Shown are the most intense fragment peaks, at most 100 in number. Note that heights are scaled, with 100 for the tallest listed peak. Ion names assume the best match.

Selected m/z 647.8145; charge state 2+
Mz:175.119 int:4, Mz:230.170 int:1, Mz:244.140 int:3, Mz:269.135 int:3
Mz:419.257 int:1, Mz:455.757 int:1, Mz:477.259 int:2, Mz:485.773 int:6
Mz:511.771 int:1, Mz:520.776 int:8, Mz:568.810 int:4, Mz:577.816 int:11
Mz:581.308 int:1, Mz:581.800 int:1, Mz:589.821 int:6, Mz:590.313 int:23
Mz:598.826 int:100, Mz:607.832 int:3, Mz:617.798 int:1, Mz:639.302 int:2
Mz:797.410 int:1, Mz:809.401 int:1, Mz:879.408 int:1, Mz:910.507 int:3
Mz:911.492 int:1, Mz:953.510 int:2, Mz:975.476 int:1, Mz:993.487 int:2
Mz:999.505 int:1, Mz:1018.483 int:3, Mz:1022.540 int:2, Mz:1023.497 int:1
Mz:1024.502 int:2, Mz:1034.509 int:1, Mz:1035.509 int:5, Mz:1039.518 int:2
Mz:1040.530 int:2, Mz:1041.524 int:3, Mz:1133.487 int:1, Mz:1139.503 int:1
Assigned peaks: 175.119: y1 | 244.140: y2-H3PO4 | 419.257: b1 | 477.259: b5++ | 511.771: b6-H3PO4++ | 598.826: p-H3PO4++ | 639.302: p-NH3++ | 797.410: b4 | 953.510: b5 | 1022.540: b6-H3PO4
Possible peptides: {"(tmtpro)-NQSYRS(ph)R": 0.98}
Calculated monoisotopic mass: 1293.6152 Da | Error: -0.5 ppm | Matched intensity: 53% | Cleavages seen: 4 of 6 | Taxon: Homo sapiens | Precursor neutral mass: 1293.614 Da | Residues whose order the peaks leave open: Q2-Y4

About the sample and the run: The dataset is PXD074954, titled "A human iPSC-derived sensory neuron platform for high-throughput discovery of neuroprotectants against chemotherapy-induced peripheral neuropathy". Sample: Homo sapiens. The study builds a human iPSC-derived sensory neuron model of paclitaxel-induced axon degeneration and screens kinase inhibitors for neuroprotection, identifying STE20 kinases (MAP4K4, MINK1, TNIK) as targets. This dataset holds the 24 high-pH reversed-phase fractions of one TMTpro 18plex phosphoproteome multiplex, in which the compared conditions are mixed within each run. Experimental condition: run type: fraction series; extract: Fe-NTA phosphopeptide enrichment; fraction: 11. The proteins underwent trypsin digestion. Acquisition: HCD on Orbitrap Ascend.